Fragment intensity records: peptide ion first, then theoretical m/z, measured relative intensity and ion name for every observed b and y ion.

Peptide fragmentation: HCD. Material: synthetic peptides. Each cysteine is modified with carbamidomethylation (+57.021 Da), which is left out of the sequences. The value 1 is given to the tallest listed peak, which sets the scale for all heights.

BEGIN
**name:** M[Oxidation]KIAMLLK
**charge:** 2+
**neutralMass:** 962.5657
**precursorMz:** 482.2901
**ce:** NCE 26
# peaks
147.113 (0.62) y1
260.197 (0.27) y2
276.138 (0.34) b2
296.153 (0.05) b5 2+
373.281 (0.05) y3
389.222 (0.30) b3
504.321 (0.08) y4
575.359 (0.64) y5
591.299 (0.31) b5
688.443 (1.00) y6
704.383 (0.18) b6
816.538 (0.07) y7
817.467 (0.32) b7
END

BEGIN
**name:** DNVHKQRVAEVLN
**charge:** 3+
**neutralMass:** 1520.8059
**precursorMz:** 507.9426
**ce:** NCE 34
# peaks
133.061 (1.00) y1
230.077 (0.17) b2
246.145 (0.07) y2
329.146 (0.02) b3
439.733 (0.03) b7 2+
466.204 (0.06) b4
489.267 (0.03) b8 2+
524.786 (0.09) b9 2+
589.307 (0.60) b10 2+
594.299 (0.02) b5
638.841 (0.39) b11 2+
695.383 (0.08) b12 2+
END

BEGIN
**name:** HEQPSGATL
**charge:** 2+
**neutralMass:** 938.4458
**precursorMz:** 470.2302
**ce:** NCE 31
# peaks
132.102 (0.72) y1
233.150 (0.78) y2
267.109 (0.43) b2
318.640 (0.05) b6 2+
354.159 (0.04) b7 2+
395.167 (0.72) b3
404.683 (0.12) b8 2+
579.252 (0.24) b5
636.274 (0.82) b6
707.311 (1.00) b7
808.358 (0.23) b8
END

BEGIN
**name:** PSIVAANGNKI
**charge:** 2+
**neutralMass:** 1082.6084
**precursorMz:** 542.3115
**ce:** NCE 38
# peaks
132.102 (0.49) y1
185.092 (1.00) b2
260.197 (0.20) y2
298.176 (0.58) b3
397.245 (0.17) b4
431.261 (0.18) y4
468.282 (0.32) b5
545.304 (0.21) y5
616.341 (0.23) y6
687.378 (0.42) y7
786.447 (0.38) y8
899.531 (0.10) y9
986.563 (0.24) y10
END

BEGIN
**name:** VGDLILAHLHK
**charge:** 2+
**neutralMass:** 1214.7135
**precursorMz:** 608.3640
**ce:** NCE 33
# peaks
147.113 (0.36) y1
157.097 (0.10) b2
272.124 (1.00) b3
284.172 (0.38) y2
385.208 (0.41) b4
397.256 (0.18) y3
416.264 (0.08) y7 2+
472.806 (0.08) y8 2+
498.292 (0.13) b5
530.319 (0.08) y9 2+
534.315 (0.28) y4
535.311 (0.10) b10 2+
558.830 (0.25) y10 2+
605.352 (0.57) y5
682.413 (0.05) b7
718.436 (0.98) y6
819.472 (0.10) b8
831.520 (0.51) y7
932.556 (0.13) b9
944.604 (0.10) y8
1059.631 (0.08) y9
1069.615 (0.07) b10
1116.652 (0.16) y10
END

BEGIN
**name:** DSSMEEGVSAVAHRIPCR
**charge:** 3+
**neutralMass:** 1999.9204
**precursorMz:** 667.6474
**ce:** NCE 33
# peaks
175.119 (0.10) y1
203.066 (0.07) b2
290.098 (0.11) b3
419.727 (0.02) y6 2+
421.139 (0.02) b4
432.202 (0.07) y3
455.245 (0.04) y7 2+
504.780 (0.03) y8 2+
540.298 (0.07) y9 2+
545.286 (0.03) y4
550.181 (0.02) b5
583.814 (0.38) y10 2+
633.348 (0.14) y11 2+
661.859 (0.93) y12 2+
726.380 (0.88) y13 2+
790.902 (1.00) y14 2+
856.422 (0.32) y15 2+
899.938 (0.24) y16 2+
END

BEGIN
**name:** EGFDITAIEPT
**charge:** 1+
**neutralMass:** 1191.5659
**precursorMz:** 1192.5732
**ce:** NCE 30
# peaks
120.066 (0.13) y1
217.118 (0.62) y2
334.140 (0.13) b3
449.167 (1.00) b4
562.251 (0.38) b5
663.298 (0.23) b6
734.336 (0.90) b7
847.420 (0.27) b8
976.462 (0.11) b9
END

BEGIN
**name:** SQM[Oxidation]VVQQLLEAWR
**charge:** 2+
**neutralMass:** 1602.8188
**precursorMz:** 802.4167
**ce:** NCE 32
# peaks
175.119 (0.19) y1
216.098 (0.43) b2
361.198 (0.18) y2
363.133 (0.61) b3
432.235 (0.35) y3
462.202 (0.39) b4
561.278 (0.44) y4
674.362 (0.34) y5
689.329 (0.03) b6
694.871 (0.02) y11 2+
787.446 (0.31) y6
817.387 (0.03) b7
915.505 (0.42) y7
930.471 (0.03) b8
1043.563 (1.00) y8
1142.632 (0.80) y9
1241.700 (0.36) y10
1388.735 (0.10) y11
END

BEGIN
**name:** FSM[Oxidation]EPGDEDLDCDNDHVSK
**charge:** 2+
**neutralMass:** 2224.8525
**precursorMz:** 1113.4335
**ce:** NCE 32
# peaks
147.113 (0.06) y1
234.145 (0.23) y2
235.108 (0.08) b2
333.213 (0.19) y3
382.143 (0.42) b3
470.272 (0.37) y4
511.186 (0.42) b4
585.299 (0.08) y5
699.342 (0.33) y6
723.794 (0.04) y12 2+
780.287 (0.06) b7
781.307 (0.05) y13 2+
809.818 (0.04) y14 2+
814.369 (0.14) y7
858.344 (1.00) y15 2+
922.866 (0.03) y16 2+
974.400 (0.49) y8
996.383 (0.07) y17 2+
1039.899 (0.04) y18 2+
1089.427 (0.41) y9
1202.511 (0.30) y10
1317.538 (0.23) y11
1446.580 (0.21) y12
1561.607 (0.07) y13
1618.629 (0.12) y14
1715.681 (0.69) y15
END

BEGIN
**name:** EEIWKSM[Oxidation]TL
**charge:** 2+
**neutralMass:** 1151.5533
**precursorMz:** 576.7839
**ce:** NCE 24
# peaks
132.102 (0.14) y1
233.150 (0.28) y2
259.092 (0.56) b2
372.177 (0.15) b3
380.185 (0.02) y3
391.199 (0.04) y6 2+
447.741 (0.31) y7 2+
460.713 (0.02) b7 2+
467.217 (0.09) y4
511.237 (0.04) b8 2+
512.263 (0.10) y8 2+
558.256 (0.04) b4
595.312 (0.55) y5
773.383 (0.02) b6
781.391 (1.00) y6
894.475 (0.49) y7
920.418 (0.07) b7
1021.466 (0.04) b8
1023.518 (0.01) y8
END

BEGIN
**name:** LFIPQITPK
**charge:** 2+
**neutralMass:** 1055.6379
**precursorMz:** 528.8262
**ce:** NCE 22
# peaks
244.166 (0.03) y2
261.160 (0.72) b2
342.208 (0.09) y6 2+
345.213 (0.03) y3
374.244 (0.22) b3
398.750 (0.17) y7 2+
683.409 (1.00) y6
712.439 (0.02) b6
796.493 (0.29) y7
943.561 (0.04) y8
END

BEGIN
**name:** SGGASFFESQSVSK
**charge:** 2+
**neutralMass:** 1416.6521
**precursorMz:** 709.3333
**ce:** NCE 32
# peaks
145.061 (0.13) b2
147.113 (0.11) y1
202.082 (0.87) b3
234.145 (0.33) y2
273.119 (0.26) b4
333.213 (0.10) y3
360.151 (0.14) b5
420.245 (0.27) y4
456.227 (0.02) y8 2+
507.220 (0.05) b6
548.304 (0.10) y5
635.336 (0.46) y6
654.288 (0.03) b7
764.378 (0.50) y7
783.331 (0.02) b8
911.447 (1.00) y8
1058.515 (0.49) y9
1145.547 (0.61) y10
1216.584 (0.05) y11
1273.606 (0.03) y12
END

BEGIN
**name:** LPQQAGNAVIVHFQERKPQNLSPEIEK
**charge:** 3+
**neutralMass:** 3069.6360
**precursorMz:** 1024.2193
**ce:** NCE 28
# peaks
147.113 (0.12) y1
211.144 (0.19) b2
276.155 (0.12) y2
339.203 (0.25) b3
389.239 (0.12) y3
467.261 (0.38) b4
538.298 (0.38) b5
615.335 (0.69) y5
702.367 (0.25) y6
709.363 (0.06) b7
719.904 (0.06) y12 2+
780.400 (0.06) b8
815.451 (0.06) y7
848.455 (0.12) y14 2+
879.468 (0.12) b9
921.989 (0.12) y15 2+
929.494 (0.12) y8
959.026 (0.12) b17 2+
990.518 (0.38) y16 2+
1040.053 (0.31) y17 2+
1071.582 (0.06) b19 2+
1091.621 (0.06) b11
1096.595 (0.50) y18 2+
1128.603 (0.06) b20 2+
1146.129 (0.38) y19 2+
1154.605 (0.19) y10
1181.647 (0.25) y20 2+
1185.146 (0.06) b21 2+
1228.680 (0.31) b12
1238.669 (0.25) y21 2+
1267.180 (1.00) y22 2+
1302.698 (0.81) y23 2+
1341.709 (0.12) b24 2+
1366.728 (0.69) y24 2+
END